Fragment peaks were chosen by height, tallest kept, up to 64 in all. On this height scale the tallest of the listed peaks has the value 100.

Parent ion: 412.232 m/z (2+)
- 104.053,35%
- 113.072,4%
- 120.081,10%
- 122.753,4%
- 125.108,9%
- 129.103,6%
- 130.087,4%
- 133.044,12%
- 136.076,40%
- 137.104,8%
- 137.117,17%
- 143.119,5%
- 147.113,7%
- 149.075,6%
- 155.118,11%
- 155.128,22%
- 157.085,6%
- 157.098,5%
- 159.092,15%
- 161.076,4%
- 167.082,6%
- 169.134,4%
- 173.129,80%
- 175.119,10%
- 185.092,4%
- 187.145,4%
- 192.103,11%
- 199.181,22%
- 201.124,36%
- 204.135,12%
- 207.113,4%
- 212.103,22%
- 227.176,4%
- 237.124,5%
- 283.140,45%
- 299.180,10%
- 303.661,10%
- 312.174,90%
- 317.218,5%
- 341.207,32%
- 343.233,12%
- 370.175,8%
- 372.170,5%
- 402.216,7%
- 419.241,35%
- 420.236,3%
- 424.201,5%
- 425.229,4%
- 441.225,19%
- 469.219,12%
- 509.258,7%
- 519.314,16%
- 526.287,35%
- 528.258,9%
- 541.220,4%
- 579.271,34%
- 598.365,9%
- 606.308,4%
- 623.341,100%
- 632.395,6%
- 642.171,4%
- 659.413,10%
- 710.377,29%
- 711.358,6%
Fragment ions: 155.128 = y1; 341.207 = y2; 526.287 = y4; 623.341 = y5; 312.174 = y5^2+; 710.377 = y6; 201.124 = b2; 137.117 = y1-18; 509.258 = y4-17; 606.308 = y5-17; 303.661 = y5-17^2+; 173.129 = a2; 157.098 = internal SP-28; 167.082 = internal SP-18; 185.092 = internal SP; 212.103 = internal PN; 283.140 = internal PNA; 370.175 = internal SPNA; 372.170 = internal NAW; 469.219 = internal PNAW; 159.092 = immonium W
Top hit: LSPNAWK(+8.01)
Conf.: 98%
Calculated mass: 822.4479 Da; Share of listed intensity explained: 57%; Bonds covered: 5 of 6; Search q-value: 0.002; Protein: 2,4-dienoyl-CoA reductase [(3E)-enoyl-CoA-producing], mitochondrial (DECR1, Q16698); Taxon: Homo sapiens; Neutral mass: 822.449 Da

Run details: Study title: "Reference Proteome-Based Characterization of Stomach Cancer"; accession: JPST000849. The material is from Homo sapiens. Recorded for this sample: strain: MKN-74; material: cells; health: stomach cancer; fraction: fraction 7. Digestion of the proteins employed trypsin. Note that the data were acquired on Q Exactive with HCD fragmentation.